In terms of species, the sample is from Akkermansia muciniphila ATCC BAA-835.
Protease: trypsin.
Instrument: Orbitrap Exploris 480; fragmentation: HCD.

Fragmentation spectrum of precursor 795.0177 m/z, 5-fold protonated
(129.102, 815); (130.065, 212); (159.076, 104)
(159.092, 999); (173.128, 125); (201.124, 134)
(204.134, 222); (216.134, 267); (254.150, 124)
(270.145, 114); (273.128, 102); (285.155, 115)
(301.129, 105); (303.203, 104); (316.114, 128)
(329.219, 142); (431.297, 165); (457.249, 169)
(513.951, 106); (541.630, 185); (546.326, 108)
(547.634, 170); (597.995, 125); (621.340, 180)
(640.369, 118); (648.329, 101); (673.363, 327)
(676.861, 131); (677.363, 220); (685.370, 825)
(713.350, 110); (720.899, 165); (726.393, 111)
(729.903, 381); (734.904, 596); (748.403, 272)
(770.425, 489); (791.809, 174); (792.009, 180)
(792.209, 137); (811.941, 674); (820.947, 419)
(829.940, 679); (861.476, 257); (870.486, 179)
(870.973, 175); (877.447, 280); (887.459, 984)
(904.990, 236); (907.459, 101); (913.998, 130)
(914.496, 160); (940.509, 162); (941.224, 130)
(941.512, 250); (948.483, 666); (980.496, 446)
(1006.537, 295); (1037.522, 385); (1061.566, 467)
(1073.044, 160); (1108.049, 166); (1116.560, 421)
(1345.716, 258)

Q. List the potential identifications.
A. ISKPVDSSKEVAQVATVSANWDAEIGNIIAEAMDKVGK
Match probability: 0.99

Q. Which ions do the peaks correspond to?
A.
m/z 159.09: imm. W
m/z 887.46: y17(2+)
m/z 685.37: b13(2+)
m/z 129.10: y1-H2O
m/z 829.94: y16(2+)
m/z 811.94: b16-H2O(2+)
m/z 948.48: y9
m/z 734.90: b14(2+)
m/z 770.43: b15(2+)
m/z 1061.57: y10
m/z 980.50: y18(2+)
m/z 1116.56: y21(2+)
m/z 820.95: b16(2+)
m/z 1037.52: y19(2+)
m/z 729.90: y14(2+)
m/z 673.36: y13(2+)
m/z 1006.54: b20(2+)
m/z 877.45: y8
m/z 748.40: y7
m/z 216.13: int SK
m/z 1345.72: y13
m/z 861.48: b17-H2O(2+)
m/z 904.99: b18-H2O(2+)
m/z 204.13: y2
m/z 677.36: y6
m/z 621.34: b12(2+)
m/z 870.49: b17(2+)
m/z 547.63: b16(3+)
m/z 457.25: b13(3+)
m/z 1108.05: y21-NH3(2+)
m/z 431.30: y4
m/z 720.90: y14-H2O(2+)
m/z 940.51: b19-H2O(2+)
m/z 1073.04: y20(2+)
m/z 914.50: b18(2+) 13C
m/z 329.22: b3
m/z 201.12: b2
m/z 676.86: b13-NH3(2+)
m/z 914.00: b18(2+)
m/z 316.11: int DAE
m/z 173.13: a2
m/z 640.37: b6
m/z 285.16: int IGN
m/z 726.39: b14-NH3(2+)
m/z 546.33: y5
m/z 513.95: b15(3+)
m/z 301.13: int NW
m/z 303.20: y3
m/z 159.08: int SA

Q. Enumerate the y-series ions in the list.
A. y2, y3, y4, y5, y6, y7, y8, y9, y10, y13, y14, y16, y17, y18, y19, y20 and y21.

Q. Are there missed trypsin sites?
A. Missed cleavages: 2; C-terminal to K9 and K35.